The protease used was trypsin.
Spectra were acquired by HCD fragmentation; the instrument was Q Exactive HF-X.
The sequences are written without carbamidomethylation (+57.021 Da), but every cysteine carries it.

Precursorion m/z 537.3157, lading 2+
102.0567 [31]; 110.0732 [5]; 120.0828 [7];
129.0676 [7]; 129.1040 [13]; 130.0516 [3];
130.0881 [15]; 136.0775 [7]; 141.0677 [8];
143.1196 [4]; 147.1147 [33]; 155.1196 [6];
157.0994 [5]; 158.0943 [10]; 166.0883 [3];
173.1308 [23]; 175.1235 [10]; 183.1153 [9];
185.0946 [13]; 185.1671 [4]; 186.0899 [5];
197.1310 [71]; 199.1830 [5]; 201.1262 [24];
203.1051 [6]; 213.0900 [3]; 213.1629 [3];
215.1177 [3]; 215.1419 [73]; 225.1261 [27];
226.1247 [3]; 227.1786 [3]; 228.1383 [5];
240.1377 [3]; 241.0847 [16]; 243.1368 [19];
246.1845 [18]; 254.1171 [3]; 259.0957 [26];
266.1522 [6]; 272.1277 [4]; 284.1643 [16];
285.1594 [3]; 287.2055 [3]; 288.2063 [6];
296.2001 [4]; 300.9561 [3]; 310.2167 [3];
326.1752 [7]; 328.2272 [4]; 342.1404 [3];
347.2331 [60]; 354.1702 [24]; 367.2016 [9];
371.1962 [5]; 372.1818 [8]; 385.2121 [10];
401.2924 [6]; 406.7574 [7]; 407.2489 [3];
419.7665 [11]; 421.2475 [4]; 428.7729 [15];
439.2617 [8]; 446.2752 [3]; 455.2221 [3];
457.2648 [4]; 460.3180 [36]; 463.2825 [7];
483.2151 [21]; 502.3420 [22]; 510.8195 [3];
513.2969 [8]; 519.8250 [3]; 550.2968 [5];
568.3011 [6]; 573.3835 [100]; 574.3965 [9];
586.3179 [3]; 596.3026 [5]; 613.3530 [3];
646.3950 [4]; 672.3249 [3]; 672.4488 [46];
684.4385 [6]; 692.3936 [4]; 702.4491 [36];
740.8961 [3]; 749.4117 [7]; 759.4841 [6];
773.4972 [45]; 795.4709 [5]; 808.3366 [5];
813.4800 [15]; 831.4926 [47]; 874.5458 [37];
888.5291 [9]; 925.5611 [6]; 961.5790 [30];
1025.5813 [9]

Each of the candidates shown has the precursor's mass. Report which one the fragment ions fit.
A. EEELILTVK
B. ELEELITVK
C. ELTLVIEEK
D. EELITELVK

B; ELEELITVK.

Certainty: high, 99%
Peak labels: 147.1147 is y1, 246.1845 is y2, 347.2331 is y3, 460.3180 is y4, 287.2055 is y5^2, 702.4491 is y6, 831.4926 is y7, 243.1368 is b2, 372.1818 is b3, 129.1040 is y1-H2O, 130.0881 is y1-NH3, 684.4385 is y6-H2O, 813.4800 is y7-H2O, 407.2489 is y7-H2O^2, 225.1261 is b2-H2O, 354.1702 is b3-H2O, 483.2151 is b4-H2O, 596.3026 is b5-H2O, 102.0567 is a1, 215.1419 is a2, 310.2167 is int. LIT-H2O, 328.2272 is int. LIT
Probably co-isolated: LSTTVATILR (2+), giving 201.1262 is b2, 288.2063 is y2, 401.2924 is y3, 502.3420 is y4, 672.4488 is y6, 773.4972 is y7, 874.5458 is y8, 961.5790 is y9